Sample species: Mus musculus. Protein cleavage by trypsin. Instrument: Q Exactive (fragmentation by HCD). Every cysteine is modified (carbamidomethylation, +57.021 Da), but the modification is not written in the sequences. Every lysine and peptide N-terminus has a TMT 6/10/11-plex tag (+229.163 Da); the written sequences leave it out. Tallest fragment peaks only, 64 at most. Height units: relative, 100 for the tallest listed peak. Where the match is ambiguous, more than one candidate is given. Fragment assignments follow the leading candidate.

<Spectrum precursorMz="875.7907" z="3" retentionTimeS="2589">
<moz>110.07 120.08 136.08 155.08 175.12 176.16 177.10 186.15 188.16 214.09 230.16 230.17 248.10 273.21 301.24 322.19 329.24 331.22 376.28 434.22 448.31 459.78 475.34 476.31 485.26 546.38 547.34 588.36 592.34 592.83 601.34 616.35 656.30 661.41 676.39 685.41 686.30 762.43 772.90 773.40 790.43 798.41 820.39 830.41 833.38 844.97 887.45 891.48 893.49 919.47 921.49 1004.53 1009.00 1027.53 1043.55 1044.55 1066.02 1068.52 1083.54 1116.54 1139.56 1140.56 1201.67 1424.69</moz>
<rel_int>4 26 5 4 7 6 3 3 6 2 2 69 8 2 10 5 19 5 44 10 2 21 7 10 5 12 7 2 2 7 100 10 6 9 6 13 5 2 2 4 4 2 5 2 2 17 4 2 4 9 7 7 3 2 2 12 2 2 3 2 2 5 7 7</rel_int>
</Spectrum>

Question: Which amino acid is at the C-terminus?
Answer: Lysine [K].

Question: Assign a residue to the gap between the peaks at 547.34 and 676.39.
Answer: That is a gap of 129.05, so it matches glutamate (E) (residue mass 129.04).

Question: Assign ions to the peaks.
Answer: y1+ +K 376.28, y2+ +V 475.34, y3+ +A 546.38, y4+ +D 661.41, y6++ +TR 459.78, y9+ +PGE 1201.67, y9++ 601.34, b1+ +V 329.24, b2+ +F 476.31, b3+ +A 547.34, b4+ +E 676.39, b5+ +N 790.43, b6+ +E 919.47, b8+ +YG 1139.56, b11+ +IGD 1424.69, y9-H2O++ 592.34, y9-NH3++ 592.83, y19-NH3++ 1140.56, b5-NH3+ 773.40, b19-H2O++ 1116.54, a1+ 301.24, a2+ 448.31, a6+ 891.48, internal-PG 155.08, internal-PGETRD 656.30, imm(F) 120.08, imm(Y) 136.08, whole tag 230.17

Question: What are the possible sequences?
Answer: VFAENEYGIGDPGETRDAVK (99%)

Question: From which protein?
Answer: Titin (Ttn, A2ASS6), residues 21649 to 21668.